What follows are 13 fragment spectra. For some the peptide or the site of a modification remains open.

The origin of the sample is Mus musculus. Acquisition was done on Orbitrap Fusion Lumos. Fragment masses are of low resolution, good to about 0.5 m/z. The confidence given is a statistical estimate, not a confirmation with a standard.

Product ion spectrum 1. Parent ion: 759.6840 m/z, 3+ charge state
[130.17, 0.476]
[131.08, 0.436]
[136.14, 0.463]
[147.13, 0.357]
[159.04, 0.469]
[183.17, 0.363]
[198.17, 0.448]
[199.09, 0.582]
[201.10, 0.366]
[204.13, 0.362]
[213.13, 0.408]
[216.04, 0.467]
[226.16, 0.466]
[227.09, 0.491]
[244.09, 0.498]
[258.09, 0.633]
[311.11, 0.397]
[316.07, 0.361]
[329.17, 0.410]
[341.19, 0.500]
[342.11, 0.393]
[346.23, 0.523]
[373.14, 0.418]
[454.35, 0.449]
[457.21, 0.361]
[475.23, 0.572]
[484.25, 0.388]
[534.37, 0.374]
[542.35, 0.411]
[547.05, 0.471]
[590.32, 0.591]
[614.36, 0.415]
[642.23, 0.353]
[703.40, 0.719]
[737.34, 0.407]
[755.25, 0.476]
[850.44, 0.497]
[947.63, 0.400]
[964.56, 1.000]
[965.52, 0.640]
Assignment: none found

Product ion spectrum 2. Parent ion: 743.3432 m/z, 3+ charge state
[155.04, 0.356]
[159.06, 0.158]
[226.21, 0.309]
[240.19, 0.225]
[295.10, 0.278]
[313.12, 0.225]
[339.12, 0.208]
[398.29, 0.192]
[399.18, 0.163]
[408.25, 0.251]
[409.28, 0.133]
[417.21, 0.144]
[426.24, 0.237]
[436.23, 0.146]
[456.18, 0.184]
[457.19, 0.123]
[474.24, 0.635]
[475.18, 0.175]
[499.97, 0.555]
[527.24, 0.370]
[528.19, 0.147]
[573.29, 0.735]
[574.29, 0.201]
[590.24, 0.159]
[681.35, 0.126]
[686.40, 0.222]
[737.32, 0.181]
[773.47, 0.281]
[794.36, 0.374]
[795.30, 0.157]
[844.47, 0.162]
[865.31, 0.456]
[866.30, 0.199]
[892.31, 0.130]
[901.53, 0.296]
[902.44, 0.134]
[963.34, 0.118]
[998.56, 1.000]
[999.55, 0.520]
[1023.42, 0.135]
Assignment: [-17.0265]-QSGT[+79.9663]PPGM[+15.9949]GAPGIPGASIVGGAGGR (likely, 80%); else [-17.0265]-QS[+79.9663]GTPPGM[+15.9949]GAPGIPGASIVGGAGGR (unlikely, 20%)
Interpreted peaks for the leading candidate: b4-H3PO4 = 339.12, y5 = 417.21, b5-H3PO4 = 436.23, y6-H2O = 456.18, y6 = 474.24, y6 isotope = 475.18, y12++ = 499.97, y7 = 573.29, y7 isotope = 574.29, b7-H3PO4 = 590.24, y8 = 686.40, b8-H3PO4 = 737.32, y9 = 773.47, b9-H3PO4 = 794.36, b9-H3PO4 isotope = 795.30, y10 = 844.47, b10-H3PO4 = 865.31, b10-H3PO4 isotope = 866.30, b9 = 892.31, y11 = 901.53, y11 isotope = 902.44, b10 = 963.34, y12 = 998.56, y12 isotope = 999.55

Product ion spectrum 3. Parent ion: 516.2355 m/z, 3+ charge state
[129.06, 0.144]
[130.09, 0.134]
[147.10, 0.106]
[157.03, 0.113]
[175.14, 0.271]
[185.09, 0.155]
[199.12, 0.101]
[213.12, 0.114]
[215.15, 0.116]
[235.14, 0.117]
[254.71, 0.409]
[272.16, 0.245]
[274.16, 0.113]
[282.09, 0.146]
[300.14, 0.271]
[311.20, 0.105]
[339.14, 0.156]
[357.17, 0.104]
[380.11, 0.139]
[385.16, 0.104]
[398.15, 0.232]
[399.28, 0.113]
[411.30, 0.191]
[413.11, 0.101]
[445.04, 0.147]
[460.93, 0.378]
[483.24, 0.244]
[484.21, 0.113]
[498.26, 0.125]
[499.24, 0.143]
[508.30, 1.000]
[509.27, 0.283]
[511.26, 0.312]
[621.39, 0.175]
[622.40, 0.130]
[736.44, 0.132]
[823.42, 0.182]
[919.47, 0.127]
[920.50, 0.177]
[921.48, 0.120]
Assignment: SSDS[+79.9663]GLPSDIPHVR (possible, 50%); else SS[+79.9663]DSGLPSDIPHVR (unlikely, 30%); else S[+79.9663]SDSGLPSDIPHVR (unlikely, 15%)
Interpreted peaks for the leading candidate: a2 = 147.10, b2-H2O or y1-H2O = 157.03, y1 = 175.14, y4++ = 254.71, b3-H2O = 272.16, y2 = 274.16, y5++ = 311.20, b8-H3PO4++ = 357.17, y3 = 411.30, y8++ = 460.93, y4 = 508.30, y4 isotope = 509.27, b10-H2O++ = 511.26, y5 = 621.39, y6 = 736.44, y7 = 823.42, y8 = 920.50, y8 isotope = 921.48

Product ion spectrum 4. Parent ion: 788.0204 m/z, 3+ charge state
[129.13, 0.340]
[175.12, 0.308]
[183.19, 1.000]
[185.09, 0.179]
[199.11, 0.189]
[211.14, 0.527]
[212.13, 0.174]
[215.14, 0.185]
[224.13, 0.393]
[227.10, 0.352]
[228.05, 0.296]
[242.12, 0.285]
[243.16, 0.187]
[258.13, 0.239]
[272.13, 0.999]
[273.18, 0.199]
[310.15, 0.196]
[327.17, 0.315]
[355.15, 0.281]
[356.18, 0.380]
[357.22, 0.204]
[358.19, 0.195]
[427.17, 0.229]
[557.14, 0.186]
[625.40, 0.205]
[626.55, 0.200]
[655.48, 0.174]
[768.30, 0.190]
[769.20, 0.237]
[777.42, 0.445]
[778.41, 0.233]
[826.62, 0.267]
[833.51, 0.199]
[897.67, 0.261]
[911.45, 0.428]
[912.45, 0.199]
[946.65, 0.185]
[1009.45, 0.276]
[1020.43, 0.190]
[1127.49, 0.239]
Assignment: GSPIVQEPEEASEPKEESS[+79.9663]PR (probable, 85%); else GSPIVQEPEEASEPKEES[+79.9663]SPR (unlikely, 15%)
Mods: phosphorylation on S19
Share of listed intensity explained: 32%
Interpreted peaks for the leading candidate: y1 = 175.12, b3-H2O = 224.13, b3 = 242.12, y2 = 272.13, a4 = 327.17, b4 = 355.15, y14++ = 826.62, y8-H3PO4 = 911.45, y8 = 1009.45, y10-H3PO4 = 1127.49

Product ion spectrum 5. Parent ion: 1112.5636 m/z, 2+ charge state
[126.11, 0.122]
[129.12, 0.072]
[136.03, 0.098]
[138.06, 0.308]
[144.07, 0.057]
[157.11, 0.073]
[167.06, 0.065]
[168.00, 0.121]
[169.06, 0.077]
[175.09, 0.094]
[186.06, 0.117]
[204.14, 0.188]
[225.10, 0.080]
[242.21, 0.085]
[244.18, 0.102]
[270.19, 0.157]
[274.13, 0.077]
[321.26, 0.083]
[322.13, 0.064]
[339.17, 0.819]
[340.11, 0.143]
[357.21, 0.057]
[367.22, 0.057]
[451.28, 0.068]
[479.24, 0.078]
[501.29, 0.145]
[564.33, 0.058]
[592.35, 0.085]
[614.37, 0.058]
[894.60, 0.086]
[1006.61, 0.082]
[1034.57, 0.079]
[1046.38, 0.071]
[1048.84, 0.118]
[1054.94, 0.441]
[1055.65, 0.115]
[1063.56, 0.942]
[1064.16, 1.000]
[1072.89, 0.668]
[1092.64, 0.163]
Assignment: unknown

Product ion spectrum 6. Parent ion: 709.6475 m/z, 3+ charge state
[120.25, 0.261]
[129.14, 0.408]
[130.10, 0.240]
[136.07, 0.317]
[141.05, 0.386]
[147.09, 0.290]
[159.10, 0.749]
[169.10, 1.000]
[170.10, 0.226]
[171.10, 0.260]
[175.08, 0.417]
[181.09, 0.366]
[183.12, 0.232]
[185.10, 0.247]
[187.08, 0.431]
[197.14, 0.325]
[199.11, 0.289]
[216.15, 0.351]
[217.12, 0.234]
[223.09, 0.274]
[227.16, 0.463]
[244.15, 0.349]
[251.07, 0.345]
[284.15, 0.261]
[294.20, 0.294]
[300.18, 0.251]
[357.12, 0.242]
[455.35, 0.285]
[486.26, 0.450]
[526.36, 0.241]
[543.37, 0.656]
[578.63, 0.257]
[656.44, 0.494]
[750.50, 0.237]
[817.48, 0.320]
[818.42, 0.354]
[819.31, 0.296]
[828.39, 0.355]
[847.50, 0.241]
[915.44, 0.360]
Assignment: unidentified

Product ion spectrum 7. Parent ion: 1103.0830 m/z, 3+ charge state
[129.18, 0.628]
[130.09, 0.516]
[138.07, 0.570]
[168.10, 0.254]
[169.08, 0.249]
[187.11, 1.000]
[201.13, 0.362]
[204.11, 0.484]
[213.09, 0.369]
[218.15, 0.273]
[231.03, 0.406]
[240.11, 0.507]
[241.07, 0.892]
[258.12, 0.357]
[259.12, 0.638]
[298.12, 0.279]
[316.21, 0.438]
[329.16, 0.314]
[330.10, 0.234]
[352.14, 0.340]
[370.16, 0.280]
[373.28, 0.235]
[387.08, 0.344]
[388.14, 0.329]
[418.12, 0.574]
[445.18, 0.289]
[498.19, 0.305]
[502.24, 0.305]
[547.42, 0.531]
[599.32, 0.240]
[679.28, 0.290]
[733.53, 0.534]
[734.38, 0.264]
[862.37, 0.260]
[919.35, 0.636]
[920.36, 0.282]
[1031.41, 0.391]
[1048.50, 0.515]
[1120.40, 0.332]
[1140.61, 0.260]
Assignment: unknown

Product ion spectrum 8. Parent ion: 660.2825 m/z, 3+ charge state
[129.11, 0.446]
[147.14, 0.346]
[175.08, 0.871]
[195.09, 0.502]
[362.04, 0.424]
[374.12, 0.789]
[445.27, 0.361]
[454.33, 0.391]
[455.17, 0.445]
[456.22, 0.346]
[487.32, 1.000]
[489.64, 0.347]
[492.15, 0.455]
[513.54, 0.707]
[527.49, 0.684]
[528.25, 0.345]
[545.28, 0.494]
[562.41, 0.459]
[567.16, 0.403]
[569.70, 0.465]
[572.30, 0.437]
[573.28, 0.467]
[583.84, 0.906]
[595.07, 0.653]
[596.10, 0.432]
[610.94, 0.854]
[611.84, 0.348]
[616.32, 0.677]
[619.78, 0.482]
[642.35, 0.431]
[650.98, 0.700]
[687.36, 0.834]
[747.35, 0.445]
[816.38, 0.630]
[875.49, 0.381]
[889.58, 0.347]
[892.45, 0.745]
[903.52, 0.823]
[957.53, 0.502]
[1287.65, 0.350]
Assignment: MSQEHPS[+79.9663]QASEAELAQR (possible, 60%); else MS[+79.9663]QEHPSQASEAELAQR (possible, 40%)
Interpreted peaks for the leading candidate: y1 = 175.08, y3 = 374.12, b8-H3PO4++ = 454.33, y4 = 487.32, b9-H3PO4++ = 489.64, y14+++ = 545.28, y5 = 616.32, y6 = 687.36, y7 = 816.38, y8 = 903.52

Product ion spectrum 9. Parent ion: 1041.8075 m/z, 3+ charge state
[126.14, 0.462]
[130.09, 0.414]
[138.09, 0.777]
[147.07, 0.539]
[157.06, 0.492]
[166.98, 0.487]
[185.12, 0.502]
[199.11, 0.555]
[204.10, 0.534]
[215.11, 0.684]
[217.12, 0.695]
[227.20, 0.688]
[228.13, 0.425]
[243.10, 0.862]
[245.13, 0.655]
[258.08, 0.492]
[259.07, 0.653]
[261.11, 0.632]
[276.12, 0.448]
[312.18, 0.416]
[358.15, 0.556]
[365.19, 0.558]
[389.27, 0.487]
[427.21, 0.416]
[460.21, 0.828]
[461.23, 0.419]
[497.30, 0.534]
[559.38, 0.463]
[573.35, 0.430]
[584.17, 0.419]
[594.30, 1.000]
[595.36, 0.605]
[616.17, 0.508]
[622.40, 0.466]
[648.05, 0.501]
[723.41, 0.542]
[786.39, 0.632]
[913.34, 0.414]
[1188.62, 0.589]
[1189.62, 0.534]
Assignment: no reliable match

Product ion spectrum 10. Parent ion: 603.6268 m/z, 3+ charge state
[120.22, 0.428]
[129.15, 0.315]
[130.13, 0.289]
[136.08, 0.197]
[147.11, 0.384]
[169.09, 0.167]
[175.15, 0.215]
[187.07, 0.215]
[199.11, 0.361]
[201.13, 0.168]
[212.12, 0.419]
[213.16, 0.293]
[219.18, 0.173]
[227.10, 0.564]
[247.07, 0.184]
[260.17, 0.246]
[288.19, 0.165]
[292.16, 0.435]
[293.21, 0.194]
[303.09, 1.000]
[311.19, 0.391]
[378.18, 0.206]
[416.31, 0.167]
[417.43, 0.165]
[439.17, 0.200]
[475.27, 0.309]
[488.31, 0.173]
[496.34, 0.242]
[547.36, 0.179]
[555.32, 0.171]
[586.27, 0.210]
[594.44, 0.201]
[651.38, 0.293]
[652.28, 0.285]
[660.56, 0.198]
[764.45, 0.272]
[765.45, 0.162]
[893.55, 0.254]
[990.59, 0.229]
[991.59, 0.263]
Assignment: none found

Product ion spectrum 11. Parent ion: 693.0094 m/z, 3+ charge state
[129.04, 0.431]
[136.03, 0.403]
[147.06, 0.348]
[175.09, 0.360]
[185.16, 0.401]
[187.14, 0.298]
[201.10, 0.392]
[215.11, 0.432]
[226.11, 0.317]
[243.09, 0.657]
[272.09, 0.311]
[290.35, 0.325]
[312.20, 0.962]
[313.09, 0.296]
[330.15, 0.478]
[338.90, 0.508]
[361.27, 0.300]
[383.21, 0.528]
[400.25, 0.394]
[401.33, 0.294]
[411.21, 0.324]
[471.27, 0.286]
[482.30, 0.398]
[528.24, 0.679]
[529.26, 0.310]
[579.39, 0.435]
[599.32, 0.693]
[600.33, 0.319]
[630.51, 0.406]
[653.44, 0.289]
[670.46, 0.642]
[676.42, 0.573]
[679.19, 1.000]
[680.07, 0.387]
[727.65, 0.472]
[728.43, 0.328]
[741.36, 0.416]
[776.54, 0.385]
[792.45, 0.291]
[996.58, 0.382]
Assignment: LESVPPPPPS[+79.9663]PSAAAAGAPGAR (probable, 95%)
Mods: phosphorylation on S10
Share of listed intensity explained: 43%
Interpreted peaks: y1 = 175.09, a2 = 215.11, b2 = 243.09, b3 = 330.15, y4 = 400.25, b4-H2O = 411.21, y5 = 471.27, y6 = 528.24, y6 isotope = 529.26, y7 = 599.32, y7 isotope = 600.33, y8-NH3 = 653.44, y8 = 670.46, y16++ or y17-H3PO4++ = 727.65, y9 = 741.36, y17++ = 776.54, y12 = 996.58

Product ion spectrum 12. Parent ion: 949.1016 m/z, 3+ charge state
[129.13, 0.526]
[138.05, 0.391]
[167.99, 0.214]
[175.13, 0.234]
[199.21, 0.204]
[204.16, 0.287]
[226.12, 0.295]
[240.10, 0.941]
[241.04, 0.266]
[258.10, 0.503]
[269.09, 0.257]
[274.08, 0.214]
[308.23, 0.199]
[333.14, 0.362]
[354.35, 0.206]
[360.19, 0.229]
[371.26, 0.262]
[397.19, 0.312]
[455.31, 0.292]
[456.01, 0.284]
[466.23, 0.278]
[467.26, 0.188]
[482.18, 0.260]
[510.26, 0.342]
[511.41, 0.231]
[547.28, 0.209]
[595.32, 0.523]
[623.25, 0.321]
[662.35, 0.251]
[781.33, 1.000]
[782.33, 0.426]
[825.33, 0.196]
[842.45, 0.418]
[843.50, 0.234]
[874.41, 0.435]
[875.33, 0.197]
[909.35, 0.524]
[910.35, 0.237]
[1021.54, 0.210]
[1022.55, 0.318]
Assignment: unidentified

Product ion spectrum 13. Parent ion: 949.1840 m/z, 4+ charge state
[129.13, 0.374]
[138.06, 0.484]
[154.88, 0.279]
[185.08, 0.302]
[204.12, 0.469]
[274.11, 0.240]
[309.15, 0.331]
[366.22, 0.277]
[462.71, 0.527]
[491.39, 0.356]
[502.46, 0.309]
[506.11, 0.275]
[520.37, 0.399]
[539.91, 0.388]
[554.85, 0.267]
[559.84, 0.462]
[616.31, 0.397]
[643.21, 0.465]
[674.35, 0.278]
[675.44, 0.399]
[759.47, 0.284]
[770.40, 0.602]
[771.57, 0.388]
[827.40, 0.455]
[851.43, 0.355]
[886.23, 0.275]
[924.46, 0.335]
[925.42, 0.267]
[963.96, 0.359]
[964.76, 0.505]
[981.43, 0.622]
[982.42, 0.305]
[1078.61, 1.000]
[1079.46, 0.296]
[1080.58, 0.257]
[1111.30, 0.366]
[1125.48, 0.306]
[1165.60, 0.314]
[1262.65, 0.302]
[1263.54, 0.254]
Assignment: no reliable match